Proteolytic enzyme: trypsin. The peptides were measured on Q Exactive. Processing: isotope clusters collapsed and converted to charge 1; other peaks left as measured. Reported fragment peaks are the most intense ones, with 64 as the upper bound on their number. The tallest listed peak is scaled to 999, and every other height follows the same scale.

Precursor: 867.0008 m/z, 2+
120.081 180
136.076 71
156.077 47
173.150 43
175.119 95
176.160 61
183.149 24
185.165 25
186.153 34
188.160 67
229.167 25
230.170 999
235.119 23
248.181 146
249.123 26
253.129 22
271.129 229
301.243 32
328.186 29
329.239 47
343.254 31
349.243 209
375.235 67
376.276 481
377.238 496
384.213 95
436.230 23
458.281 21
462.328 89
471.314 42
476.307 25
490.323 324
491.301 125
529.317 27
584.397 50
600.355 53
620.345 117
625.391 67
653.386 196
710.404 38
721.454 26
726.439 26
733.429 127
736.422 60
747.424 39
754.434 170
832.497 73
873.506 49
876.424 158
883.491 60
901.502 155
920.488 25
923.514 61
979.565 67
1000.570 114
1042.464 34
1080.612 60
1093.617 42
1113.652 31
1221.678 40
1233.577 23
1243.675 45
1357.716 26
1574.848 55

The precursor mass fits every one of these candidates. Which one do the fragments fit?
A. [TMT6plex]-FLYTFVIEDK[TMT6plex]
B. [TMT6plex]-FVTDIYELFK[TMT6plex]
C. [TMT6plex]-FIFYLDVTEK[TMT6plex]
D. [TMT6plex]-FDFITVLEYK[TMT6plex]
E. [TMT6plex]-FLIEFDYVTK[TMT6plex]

Candidate A.

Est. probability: 0.99
Annotated peaks: 230.170: tag ion, 377.238: b1+, 376.276: y1+, 490.323: b2+, 349.243: a1+, 653.386: b3+, 120.081: imm F, 754.434: b4+, 901.502: b5+, 733.429: y4+, 491.301: y2+, 620.345: y3+, 1000.570: b6+, 462.328: a2+, 832.497: y5+, 136.076: imm Y, 979.565: y6+, 625.391: a3+, 883.491: b5-H2O+, 736.422: b4-H2O+, 1080.612: y7+, 873.506: a5+, 1243.675: y8+, 1113.652: b7+, 726.439: a4+, 1357.716: b9+, 249.123: int TF